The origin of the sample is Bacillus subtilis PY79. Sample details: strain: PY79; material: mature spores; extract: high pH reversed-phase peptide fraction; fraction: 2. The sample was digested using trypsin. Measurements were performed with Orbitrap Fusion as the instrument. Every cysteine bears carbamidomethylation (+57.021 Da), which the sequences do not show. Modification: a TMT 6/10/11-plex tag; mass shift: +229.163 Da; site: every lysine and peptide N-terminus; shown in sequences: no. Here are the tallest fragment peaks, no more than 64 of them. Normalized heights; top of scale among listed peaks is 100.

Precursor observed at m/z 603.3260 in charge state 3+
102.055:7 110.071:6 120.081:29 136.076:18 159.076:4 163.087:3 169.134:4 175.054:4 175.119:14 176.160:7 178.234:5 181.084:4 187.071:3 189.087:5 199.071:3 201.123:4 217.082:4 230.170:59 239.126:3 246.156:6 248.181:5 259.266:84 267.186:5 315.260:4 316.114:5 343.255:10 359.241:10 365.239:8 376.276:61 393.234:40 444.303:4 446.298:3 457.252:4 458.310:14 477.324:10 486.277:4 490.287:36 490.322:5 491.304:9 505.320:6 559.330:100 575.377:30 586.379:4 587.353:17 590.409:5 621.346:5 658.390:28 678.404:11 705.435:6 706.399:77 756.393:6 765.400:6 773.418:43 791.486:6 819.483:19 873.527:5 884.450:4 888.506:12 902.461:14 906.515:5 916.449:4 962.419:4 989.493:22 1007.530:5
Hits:
1. ITDFLSEN(deam)AEVIAR - 0.99
Mods: deamidation on N8; Chemical formula: C77[13C]4H131N18[15N]O27; Precursor error: -0.3 ppm; Explained intensity: 58%; Bonds covered: 13 of 13; Protein match: Adenylosuccinate synthetase (purA, P29726); Taxon: Bacillus subtilis; Residues the ladder does not order: none
Interpreted peaks:
mz,ion
102.06,Imm-E
120.08,Imm-F
159.08,int N(deam)A-CO
175.12,y(1)
187.07,int N(deam)A
189.09,int TD-CO
199.07,int TD-H2O
201.12,int LS
217.08,int TD
230.17,intact tag
246.16,y(2)
315.26,a(1)
316.11,int EN(deam)A
343.26,b(1)
359.24,y(3)
444.30,b(2)
458.31,y(4)
559.33,b(3)
587.35,y(5)
658.39,y(6)
678.40,a(4)
706.40,b(4)
756.39,y(7)-NH3
773.42,y(7)
791.49,a(5)
819.48,b(5)
884.45,y(8)-H2O
888.51,b(6)-H2O
902.46,y(8)
906.52,b(6)
989.49,y(9)